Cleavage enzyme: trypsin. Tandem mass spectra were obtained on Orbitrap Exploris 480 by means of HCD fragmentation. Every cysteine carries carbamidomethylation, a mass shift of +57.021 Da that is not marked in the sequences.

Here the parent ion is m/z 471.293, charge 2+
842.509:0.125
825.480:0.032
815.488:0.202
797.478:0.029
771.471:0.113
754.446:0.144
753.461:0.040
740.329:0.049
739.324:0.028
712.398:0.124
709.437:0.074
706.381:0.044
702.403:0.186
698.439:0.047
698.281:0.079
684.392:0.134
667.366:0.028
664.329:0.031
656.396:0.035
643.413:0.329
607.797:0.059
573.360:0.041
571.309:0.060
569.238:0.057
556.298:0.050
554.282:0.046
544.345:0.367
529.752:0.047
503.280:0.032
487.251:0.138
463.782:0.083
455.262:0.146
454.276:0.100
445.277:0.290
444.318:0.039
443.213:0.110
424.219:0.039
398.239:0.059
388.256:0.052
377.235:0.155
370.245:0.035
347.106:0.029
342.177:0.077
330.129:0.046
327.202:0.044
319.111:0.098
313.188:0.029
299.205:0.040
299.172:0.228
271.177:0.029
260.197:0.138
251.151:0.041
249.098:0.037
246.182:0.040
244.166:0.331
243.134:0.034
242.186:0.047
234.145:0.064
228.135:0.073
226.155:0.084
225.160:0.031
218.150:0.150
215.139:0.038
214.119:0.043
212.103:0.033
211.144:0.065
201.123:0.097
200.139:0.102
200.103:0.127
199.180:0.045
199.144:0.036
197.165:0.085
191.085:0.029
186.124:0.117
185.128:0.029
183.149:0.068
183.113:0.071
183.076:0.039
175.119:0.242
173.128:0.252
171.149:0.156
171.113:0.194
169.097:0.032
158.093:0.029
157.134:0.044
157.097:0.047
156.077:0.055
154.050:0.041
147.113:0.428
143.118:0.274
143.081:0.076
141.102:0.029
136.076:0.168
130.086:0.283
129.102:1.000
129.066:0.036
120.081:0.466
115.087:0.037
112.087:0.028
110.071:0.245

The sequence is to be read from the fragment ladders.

Since the precursor at m/z 471.293 has charge 2+, its neutral mass is 940.571 Da.

y-ion ladder, read starting at the C-terminus, from H2O plus a proton (19.018):
y1 147.113: +128.095 = K
y2 218.150: +71.037 = A
y4 388.256: +170.106 = a gap that fits A + V, or G + L/I (order open)
y5 445.277: +57.021 = G
y6 544.345: +99.068 = V
y7 643.413: +99.068 = V
y8 771.471: +128.058 = Q
y9 842.509: +71.038 = A
Step from the last y ion to MH+: 99.07 = V

b series, read from the N-terminus, starting from a proton (1.007):
b2 171.113: +170.106 = a gap that fits A + V, or G + L/I (order open)
b3 299.172: +128.059 = Q
b4 398.239: +99.067 = V

Result: VAQVVG[170.106 Da]AK, incomplete where a mass is shown.

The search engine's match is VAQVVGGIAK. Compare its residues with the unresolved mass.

- GI: calculated 170.106, observed 170.106
Calculated mass 940.571 Da; observed 940.571 Da.

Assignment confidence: 99%
Fragment ions:
m/z 129.102: y1-H2O
m/z 130.086: y1-NH3
m/z 143.118: a2
m/z 147.113: y1
m/z 171.113: b2
m/z 200.139: y2-H2O
m/z 201.123: y2-NH3
m/z 214.119: int(VGG)
m/z 218.150: y2
m/z 228.135: int(GGI)
m/z 271.177: a3
m/z 299.172: b3
m/z 313.188: int(VVGG)
m/z 327.202: int(QVV)
m/z 370.245: y4-H2O
m/z 388.256: y4
m/z 398.239: b4
m/z 445.277: y5
m/z 544.345: y6
m/z 643.413: y7
m/z 754.446: y8-NH3
m/z 771.471: y8
m/z 825.480: y9-NH3
m/z 842.509: y9